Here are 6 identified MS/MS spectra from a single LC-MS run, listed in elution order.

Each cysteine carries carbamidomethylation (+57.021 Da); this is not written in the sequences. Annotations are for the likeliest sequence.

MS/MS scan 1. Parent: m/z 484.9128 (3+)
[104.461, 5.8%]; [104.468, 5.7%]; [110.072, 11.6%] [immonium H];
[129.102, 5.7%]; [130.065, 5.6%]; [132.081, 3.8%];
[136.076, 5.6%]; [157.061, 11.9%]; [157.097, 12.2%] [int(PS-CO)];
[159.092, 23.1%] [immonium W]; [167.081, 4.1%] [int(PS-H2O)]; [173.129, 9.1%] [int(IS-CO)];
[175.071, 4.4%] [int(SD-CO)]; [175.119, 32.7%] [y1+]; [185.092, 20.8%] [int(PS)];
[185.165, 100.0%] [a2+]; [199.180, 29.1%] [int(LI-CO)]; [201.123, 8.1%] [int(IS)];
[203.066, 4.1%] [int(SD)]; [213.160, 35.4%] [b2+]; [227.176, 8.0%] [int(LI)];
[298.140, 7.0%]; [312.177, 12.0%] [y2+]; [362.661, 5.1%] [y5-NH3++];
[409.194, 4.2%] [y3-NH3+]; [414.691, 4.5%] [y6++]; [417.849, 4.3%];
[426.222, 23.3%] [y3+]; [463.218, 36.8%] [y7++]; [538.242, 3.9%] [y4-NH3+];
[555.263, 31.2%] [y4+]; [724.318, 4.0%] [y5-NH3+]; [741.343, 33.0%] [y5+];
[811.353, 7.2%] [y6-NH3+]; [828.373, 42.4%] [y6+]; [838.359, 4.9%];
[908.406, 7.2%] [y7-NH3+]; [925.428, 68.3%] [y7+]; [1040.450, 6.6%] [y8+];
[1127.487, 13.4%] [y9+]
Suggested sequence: VLISDPSWENHR (0.99)
Modifications: none
Theoretical neutral mass: 1451.7157 Da
Matched intensity: 91%
Source protein: Aminotransferase (L490_2057, A0ABR4R9V7)
Neutral mass: 1451.717 Da

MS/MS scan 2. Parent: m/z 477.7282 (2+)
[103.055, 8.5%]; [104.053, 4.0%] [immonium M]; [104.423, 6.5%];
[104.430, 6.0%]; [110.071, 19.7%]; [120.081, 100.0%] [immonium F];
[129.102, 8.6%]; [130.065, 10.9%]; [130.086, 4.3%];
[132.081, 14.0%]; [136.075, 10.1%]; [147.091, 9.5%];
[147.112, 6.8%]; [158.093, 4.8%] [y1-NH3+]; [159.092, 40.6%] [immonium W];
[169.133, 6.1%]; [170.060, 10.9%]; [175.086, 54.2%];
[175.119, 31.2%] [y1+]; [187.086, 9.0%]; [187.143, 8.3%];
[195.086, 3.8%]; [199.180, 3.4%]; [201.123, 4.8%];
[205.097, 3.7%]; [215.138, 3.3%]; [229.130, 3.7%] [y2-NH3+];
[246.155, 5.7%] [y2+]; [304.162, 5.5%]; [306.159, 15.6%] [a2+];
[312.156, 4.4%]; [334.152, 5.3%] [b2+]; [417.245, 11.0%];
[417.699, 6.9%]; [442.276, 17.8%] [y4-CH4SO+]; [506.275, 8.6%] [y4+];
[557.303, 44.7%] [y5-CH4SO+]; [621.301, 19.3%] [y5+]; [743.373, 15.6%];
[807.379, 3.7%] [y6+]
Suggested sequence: FWDM[Oxidation]IAR (0.99)
Modifications: oxidation on M4
Theoretical neutral mass: 953.4429 Da
Matched intensity: 54%
Source protein: Acetyl-coenzyme A synthetase (acs, A0ABR4RKC6)
Neutral mass: 953.442 Da

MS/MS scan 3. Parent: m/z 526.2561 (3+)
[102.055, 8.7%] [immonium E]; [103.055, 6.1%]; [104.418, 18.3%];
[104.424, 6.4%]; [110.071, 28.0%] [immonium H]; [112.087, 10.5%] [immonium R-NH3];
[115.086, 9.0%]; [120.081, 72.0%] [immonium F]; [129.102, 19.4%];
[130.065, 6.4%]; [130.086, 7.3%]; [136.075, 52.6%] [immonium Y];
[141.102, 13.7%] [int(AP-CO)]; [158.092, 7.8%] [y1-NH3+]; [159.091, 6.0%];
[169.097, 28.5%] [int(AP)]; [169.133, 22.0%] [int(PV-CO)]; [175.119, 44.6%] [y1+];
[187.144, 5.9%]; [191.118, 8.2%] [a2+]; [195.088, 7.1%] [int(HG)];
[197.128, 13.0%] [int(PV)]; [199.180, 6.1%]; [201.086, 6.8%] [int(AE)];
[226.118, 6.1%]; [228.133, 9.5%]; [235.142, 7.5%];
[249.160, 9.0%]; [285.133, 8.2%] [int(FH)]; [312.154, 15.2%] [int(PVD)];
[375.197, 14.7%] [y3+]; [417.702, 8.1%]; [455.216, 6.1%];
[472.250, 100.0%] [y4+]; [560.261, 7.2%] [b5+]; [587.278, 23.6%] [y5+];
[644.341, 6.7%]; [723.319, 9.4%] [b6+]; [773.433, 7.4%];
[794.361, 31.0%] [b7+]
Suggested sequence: FAFHGYAPVDPAER (0.99)
Modifications: none
Theoretical neutral mass: 1575.7470 Da
Matched intensity: 78%
Source protein: Tetrapyrrole methylase (L490_3539, A0ABR4RKL7)
Neutral mass: 1575.746 Da

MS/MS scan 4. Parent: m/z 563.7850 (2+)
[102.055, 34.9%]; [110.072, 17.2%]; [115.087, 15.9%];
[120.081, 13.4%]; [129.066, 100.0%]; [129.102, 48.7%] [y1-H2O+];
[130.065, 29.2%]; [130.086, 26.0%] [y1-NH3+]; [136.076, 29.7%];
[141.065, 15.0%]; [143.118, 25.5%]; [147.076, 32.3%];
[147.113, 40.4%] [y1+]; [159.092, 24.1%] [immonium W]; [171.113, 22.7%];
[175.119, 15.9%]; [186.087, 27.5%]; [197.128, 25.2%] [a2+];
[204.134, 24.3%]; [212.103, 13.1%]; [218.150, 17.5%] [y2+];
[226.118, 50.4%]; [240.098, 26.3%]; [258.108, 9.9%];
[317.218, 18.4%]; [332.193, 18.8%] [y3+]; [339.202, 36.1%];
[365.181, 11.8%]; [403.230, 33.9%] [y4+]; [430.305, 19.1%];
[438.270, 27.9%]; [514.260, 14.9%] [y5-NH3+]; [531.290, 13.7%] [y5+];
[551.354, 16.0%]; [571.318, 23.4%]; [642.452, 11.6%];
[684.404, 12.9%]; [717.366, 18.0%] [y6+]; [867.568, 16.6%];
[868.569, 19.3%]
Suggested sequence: [Gln->pyro-Glu]-QLANWQANAK (0.99)
Modifications: cyclisation to pyroglutamate on the N-terminus
Theoretical neutral mass: 1125.5567 Da
Matched intensity: 28%
Source protein: Aconitate hydratase (acnA_2, A0ABR4RDX1)
Neutral mass: 1125.555 Da
Probably co-isolated: EQPQLVILGK (2+, m/z 562.84): y2+ 204.134, b2+ 258.108, y3+ 317.218, y4+ 430.305, y6+ 642.452, y8+ 867.568

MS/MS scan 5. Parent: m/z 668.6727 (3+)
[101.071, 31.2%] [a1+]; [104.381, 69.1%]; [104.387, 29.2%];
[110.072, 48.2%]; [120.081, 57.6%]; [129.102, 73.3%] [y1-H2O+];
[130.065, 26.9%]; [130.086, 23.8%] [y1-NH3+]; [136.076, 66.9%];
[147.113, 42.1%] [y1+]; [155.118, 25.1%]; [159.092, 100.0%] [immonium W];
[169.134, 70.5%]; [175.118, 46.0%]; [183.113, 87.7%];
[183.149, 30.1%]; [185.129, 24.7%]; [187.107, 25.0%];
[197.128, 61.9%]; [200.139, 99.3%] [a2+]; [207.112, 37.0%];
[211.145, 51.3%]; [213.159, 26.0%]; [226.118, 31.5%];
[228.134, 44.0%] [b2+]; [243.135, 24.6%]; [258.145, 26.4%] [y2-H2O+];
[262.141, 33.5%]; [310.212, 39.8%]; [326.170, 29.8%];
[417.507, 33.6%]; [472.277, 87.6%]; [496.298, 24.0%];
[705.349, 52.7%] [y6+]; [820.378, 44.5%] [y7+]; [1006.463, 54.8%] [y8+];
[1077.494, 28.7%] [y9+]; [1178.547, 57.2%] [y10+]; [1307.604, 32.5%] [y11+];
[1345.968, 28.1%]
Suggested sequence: QVLGSVLETAWDSGEREK (0.90)
Modifications: none
Theoretical neutral mass: 2002.9960 Da
Matched intensity: 39%
Source protein: Lipoprotein (BB1657, A0A0H3LQ47)
Neutral mass: 2002.996 Da

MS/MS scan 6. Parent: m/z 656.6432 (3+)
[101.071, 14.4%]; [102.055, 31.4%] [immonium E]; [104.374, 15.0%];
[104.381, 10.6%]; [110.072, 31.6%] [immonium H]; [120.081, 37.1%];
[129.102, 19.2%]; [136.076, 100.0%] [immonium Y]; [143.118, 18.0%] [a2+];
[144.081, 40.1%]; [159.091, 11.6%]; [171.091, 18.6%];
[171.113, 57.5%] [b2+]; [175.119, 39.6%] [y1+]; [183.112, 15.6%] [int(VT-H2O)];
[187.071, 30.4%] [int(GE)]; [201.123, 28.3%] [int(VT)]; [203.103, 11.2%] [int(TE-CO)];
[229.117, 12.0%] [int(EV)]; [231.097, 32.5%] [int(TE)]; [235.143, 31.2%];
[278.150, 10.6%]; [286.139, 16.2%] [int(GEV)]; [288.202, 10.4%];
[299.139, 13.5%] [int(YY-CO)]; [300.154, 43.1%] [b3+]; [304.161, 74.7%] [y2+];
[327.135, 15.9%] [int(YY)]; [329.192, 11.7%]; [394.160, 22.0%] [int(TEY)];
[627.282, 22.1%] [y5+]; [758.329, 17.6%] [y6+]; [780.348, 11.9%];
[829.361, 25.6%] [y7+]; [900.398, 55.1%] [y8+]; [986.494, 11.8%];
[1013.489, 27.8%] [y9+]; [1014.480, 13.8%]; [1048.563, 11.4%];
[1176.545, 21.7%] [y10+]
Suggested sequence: IGEVTEYYIAAMHADER (0.99)
Modifications: none
Theoretical neutral mass: 1966.9095 Da
Matched intensity: 73%
Source protein: Cysteine--tRNA ligase (cysS, Q7WLL0)
Neutral mass: 1966.908 Da

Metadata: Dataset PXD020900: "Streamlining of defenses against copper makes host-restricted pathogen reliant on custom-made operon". The sample originates from Bordetella bronchiseptica. Digestion was done with trypsin. Mass spectrometer: Q Exactive.